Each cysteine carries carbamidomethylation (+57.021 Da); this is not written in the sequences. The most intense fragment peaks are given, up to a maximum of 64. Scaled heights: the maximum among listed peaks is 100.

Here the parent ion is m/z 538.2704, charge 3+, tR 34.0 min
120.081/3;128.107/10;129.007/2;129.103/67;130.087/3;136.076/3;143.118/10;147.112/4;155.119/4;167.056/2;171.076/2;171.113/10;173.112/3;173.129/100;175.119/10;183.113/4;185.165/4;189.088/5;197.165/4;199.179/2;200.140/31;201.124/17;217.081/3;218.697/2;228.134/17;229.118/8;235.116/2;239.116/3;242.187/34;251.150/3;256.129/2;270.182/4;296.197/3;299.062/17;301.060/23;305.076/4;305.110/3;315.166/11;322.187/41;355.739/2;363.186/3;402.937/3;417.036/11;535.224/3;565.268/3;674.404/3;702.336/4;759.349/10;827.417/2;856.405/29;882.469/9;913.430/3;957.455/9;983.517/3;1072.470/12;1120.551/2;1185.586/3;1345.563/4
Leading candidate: SINLIDTPGHQDFR (prob. 90%)
Mods: none; Monoisotopic mass: 1611.8005 Da; Mass error: -6.9 ppm; Explained intensity: 54%; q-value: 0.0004; Protein: Tr-type G domain-containing protein (SMACR_07367, A0A8S8ZKA0); Taxon: Sordaria macrospora; Neutral mass: 1611.789 Da
Peak identities: [(175.119, "y1 +R"), (322.187, "y2 +F"), (565.268, "y4 +QD"), (702.336, "y5 +H"), (759.349, "y6 +G"), (856.405, "y7 +P"), (957.455, "y8 +T"), (1072.470, "y9 +D"), (1185.586, "y10 +I"), (201.124, "b2 +SI"), (315.166, "b3 +N"), (183.113, "b2-18"), (173.129, "a2"), (189.088, "DT-28 internal"), (200.140, "IN-28 internal"), (217.081, "DT internal"), (228.134, "IN internal"), (229.118, "ID internal"), (256.129, "TPG internal"), (535.224, "PGHQD internal"), (120.081, "Imm-F")]

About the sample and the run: Organism of origin: Sordaria macrospora. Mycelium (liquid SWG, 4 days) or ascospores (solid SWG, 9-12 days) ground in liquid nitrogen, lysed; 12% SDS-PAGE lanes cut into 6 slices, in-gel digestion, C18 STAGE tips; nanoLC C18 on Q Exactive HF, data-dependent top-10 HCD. Conditions of this sample: genotype: wild type; medium: SWG medium. Enzyme: trypsin. The fragmentation method was HCD, and the measurements were made on Q Exactive HF.